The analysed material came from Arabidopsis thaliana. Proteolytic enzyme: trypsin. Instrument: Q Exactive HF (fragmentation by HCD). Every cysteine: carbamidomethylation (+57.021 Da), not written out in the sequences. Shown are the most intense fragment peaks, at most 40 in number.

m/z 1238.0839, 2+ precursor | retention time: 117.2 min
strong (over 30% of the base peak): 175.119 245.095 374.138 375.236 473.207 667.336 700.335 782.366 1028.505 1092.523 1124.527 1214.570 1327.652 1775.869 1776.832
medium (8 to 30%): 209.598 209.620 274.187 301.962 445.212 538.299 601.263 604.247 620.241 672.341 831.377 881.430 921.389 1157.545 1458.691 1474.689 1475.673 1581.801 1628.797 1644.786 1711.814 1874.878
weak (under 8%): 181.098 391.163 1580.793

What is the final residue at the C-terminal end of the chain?
Arginine, written R.

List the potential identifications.
1. AGVPM(ox)EVMGLM(ox)LGEFVDEYTVR: high
2. AGVPM(ox)EVM(ox)GLMLGEFVDEYTVR: very low
These differ only in where the modification sits.

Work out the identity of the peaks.
175.119 = y1, 245.095 = int(PM(ox)), 274.187 = y2, 374.138 = int(PM(ox)E), 375.236 = y3, 473.207 = int(VPM(ox)E), 538.299 = y4, 601.263 = b6, 604.247 = int(PM(ox)EVM), 667.336 = y5, 672.341 = a7, 700.335 = b7, 782.366 = y6, 831.377 = b8, 881.430 = y7, 1028.505 = y8, 1092.523 = y19-CH4SO++, 1124.527 = y19++, 1157.545 = y9, 1214.570 = y10, 1327.652 = y11, 1474.689 = y12, 1580.793 = y14-CH4SO, 1644.786 = y14